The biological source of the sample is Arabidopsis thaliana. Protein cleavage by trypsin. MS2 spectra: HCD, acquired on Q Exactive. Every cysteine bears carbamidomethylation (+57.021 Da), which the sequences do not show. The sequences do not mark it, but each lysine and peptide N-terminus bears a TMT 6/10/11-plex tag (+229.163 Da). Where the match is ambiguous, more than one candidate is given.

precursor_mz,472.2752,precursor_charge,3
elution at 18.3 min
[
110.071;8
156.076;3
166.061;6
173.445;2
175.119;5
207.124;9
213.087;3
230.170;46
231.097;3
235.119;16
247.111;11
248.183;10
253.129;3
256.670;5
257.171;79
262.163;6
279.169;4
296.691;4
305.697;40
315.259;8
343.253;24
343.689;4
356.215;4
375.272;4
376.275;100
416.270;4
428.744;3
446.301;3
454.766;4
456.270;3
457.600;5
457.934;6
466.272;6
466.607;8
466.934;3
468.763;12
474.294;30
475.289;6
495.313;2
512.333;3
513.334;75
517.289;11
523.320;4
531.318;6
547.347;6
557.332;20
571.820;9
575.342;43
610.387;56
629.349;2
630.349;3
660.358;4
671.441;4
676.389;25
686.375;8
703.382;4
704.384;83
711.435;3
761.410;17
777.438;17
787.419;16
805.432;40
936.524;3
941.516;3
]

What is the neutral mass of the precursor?
1413.804 Da = 3 × (m/z − 1.00728).

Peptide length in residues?
The peptide is 8 residues long.

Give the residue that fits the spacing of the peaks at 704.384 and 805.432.
The gap is 101.048, which matches threonine (T), residue mass 101.048.

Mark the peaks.
110.07,immonium H
207.12,int(PH-CO)
213.09,int(TE-H2O)
230.17,tag ion
231.10,int(TE)
235.12,int(PH)
257.17,y2^2+
305.70,y3^2+
315.26,a1
343.25,b1
376.28,y1
446.30,a2
466.27,precursor-H2O^3+
466.61,precursor-H2O^3+ 13C
474.29,b2
513.33,y2
547.35,a3
557.33,b3-H2O
575.34,b3
610.39,y3
676.39,a4
686.38,b4-H2O
704.38,b4
711.44,y4
777.44,a5
787.42,b5-H2O
805.43,b5
941.52,y6

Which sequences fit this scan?
LMTETPHK (0.99)